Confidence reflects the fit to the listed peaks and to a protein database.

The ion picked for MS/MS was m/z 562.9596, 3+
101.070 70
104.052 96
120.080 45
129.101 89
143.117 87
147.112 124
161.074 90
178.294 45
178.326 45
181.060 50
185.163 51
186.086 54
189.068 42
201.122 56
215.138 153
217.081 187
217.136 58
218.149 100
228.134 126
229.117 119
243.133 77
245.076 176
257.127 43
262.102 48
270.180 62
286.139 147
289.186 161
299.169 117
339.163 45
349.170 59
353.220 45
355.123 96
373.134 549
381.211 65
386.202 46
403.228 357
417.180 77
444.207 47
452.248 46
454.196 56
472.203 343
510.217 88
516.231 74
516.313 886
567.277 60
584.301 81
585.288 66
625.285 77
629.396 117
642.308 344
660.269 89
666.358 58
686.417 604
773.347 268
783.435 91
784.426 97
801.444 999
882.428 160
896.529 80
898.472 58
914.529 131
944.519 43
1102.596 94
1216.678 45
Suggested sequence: DEQVIGMIDGILNAAK - very strong, 99%
Molecular formula: C72H123N19O25S; Theoretical neutral mass: 1685.8658 Da; Share of listed intensity explained: 80%; Bonds covered: 14 of 15; Observed mass: 1685.857 Da; Order not shown by the fragments: D1-E2
Fragment annotation:
imm(Q): 101.070
imm(M): 104.052
y1-H2O: 129.101
y1: 147.112
internal-GM-CO: 161.074
internal-NA: 186.086
internal-GM: 189.068
y2-NH3: 201.122
a2: 217.081
y2: 218.149
internal-QV: 228.134
internal-ID: 229.117
b2: 245.076
internal-VIG: 270.180
internal-IDG: 286.139
y3: 289.186
internal-LNA: 299.169
b3-H2O: 355.123
b3: 373.134
y4-NH3: 386.202
y4: 403.228
internal-GMID: 417.180
a4: 444.207
b4-H2O: 454.196
b4: 472.203
y5: 516.313
b5-H2O: 567.277
b5: 585.288
b6-NH3: 625.285
y6: 629.396
b6: 642.308
y7: 686.417
b7: 773.347
y8-H2O: 783.435
y8: 801.444
y9: 914.529
y11: 1102.596

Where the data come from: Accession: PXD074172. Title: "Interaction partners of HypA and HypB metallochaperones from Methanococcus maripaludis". The sample derives from Methanococcus maripaludis. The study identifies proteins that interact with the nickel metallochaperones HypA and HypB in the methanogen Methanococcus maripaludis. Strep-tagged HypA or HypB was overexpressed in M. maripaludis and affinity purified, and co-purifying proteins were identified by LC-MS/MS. The sample was digested using trypsin. Instrument | Orbitrap Fusion Lumos.